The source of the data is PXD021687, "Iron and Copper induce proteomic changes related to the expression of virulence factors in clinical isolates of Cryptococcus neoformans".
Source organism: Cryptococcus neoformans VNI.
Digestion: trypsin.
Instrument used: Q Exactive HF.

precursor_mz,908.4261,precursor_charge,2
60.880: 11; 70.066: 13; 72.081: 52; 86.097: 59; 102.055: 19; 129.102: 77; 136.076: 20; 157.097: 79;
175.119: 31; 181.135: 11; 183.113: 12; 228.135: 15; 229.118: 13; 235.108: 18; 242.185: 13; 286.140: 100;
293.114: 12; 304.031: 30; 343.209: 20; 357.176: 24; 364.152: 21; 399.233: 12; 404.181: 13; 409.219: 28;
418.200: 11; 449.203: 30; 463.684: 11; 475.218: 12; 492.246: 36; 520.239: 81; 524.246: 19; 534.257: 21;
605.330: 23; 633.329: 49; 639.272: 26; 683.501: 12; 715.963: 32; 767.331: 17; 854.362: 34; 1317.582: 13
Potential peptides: {"GVEYALDTISQDDSFR": "99%"}
Modified residues: none; Explained intensity: 76%; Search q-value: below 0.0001; Protein's organism: Cryptococcus neoformans; Observed mass: 1814.838 Da; Residues whose order the peaks leave open: G1-V2, D7-I9, S14-F15
Explained peaks:
60.880: 11 = ?; 70.066: 13 = ?; 72.081: 52 = immonium V; 86.097: 59 = immonium L/I; 102.055: 19 = immonium E; 129.102: 77 = a2; 136.076: 20 = immonium Y; 157.097: 79 = b2;
175.119: 31 = y1; 181.135: 11 = ?; 183.113: 12 = ?; 228.135: 15 = ?; 229.118: 13 = internal VE; 235.108: 18 = internal YA; 242.185: 13 = ?; 286.140: 100 = b3;
293.114: 12 = internal EY; 304.031: 30 = ?; 343.209: 20 = ?; 357.176: 24 = ?; 364.152: 21 = internal EYA; 399.233: 12 = ?; 404.181: 13 = ?; 409.219: 28 = y3;
418.200: 11 = ?; 449.203: 30 = b4; 463.684: 11 = ?; 475.218: 12 = y8-H2O(2+); 492.246: 36 = a5; 520.239: 81 = b5; 524.246: 19 = y4; 534.257: 21 = ?;
605.330: 23 = a6; 633.329: 49 = b6; 639.272: 26 = y5; 683.501: 12 = ?; 715.963: 32 = ?; 767.331: 17 = y6; 854.362: 34 = y7; 1317.582: 13 = ?